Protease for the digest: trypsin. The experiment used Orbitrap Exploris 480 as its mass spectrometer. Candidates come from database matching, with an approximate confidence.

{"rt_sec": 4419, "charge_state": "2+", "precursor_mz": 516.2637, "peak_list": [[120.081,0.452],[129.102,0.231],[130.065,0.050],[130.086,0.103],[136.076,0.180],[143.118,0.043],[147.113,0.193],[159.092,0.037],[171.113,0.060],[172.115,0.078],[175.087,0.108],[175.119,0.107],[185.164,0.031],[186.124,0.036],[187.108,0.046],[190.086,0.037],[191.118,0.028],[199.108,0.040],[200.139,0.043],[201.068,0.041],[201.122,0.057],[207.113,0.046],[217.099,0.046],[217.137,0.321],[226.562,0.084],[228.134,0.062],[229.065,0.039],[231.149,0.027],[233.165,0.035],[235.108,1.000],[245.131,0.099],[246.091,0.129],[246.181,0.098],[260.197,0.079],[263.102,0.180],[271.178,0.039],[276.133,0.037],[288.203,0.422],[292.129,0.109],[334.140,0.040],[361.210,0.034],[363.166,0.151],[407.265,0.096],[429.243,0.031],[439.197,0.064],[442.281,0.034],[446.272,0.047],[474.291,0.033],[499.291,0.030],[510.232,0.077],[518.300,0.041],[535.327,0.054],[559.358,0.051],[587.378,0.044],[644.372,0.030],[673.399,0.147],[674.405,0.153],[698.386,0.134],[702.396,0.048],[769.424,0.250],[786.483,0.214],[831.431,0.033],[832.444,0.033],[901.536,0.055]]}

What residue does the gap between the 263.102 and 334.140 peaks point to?
Gap: 71.038 | Match: alanine (A) | Residue mass: 71.037

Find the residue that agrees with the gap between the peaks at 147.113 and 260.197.
A difference of 113.084 is observed; it matches leucine or isoleucine (L/I), residue mass 113.084.

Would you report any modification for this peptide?
No, there is none to report.

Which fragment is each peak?
120.081 F immonium; 129.102 y1-H2O; 130.086 y1-NH3; 136.076 Y immonium; 147.113 y1; 235.108 a2; 260.197 y2; 263.102 b2; 276.133 int QF; 292.129 int YQ; 334.140 b3; 363.166 int AYQ; 407.265 y3; 439.197 int YQF; 510.232 int FAYQ; 518.300 y4-NH3; 535.327 y4; 698.386 y5; 769.424 y6

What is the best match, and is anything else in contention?
DFAYQFIK
ID confidence: high
Lower-ranked matches: none close
Probably co-isolated: MIINLSAIR, 2+, precursor 515.81. Ions: 175.119 y1; 245.131 b2; 288.203 y2; 446.272 y4; 559.358 y5; 673.399 y6; 786.483 y7